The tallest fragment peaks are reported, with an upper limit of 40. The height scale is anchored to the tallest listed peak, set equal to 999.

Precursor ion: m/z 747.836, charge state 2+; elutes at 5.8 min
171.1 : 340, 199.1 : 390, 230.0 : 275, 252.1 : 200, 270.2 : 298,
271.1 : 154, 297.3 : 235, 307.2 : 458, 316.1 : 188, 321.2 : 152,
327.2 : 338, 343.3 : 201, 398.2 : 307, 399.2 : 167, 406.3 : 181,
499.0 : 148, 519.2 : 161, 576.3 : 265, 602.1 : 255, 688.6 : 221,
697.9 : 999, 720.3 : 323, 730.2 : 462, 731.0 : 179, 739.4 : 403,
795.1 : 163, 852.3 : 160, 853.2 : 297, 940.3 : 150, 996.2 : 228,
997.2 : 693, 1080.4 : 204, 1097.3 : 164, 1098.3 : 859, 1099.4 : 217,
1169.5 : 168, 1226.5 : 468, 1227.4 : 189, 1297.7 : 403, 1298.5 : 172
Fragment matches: 171.1 [a(2)], 199.1 [b(2)], 252.1 [b(3)-18], 270.2 [b(3)], 321.2 [y(3)], 327.2 [b(4)], 398.2 [b(5)], 499.0 [y(12)(2+) or b(6)], 720.3 [y(8)-18], 852.3 [y(10)], 1080.4 [y(13)-17]
Matches:
- TPAGATGSGGGTSGDSSK (probable, 90%)
PTMs: none; Theoretical neutral mass: 1493.6594 Da; Share of listed intensity explained: 24%; Bond coverage: 6 of 17; Protein match: Regulator of nonsense transcripts 3B (UPF3B, Q9BZI7); Location: 18-35; Observed mass: 1493.657 Da; Termini: one end was not made by the enzyme; Order taken from the database: T1-P2, T6-S8, G9-D15, S16-K18

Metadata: Species in the dataset: Homo sapiens and Human coronavirus OC43. enzyme=trypsin. MS/MS on Orbitrap Fusion Lumos, fragmentation by HCD. Fragments were measured at unit resolution, so match them within 0.5 m/z.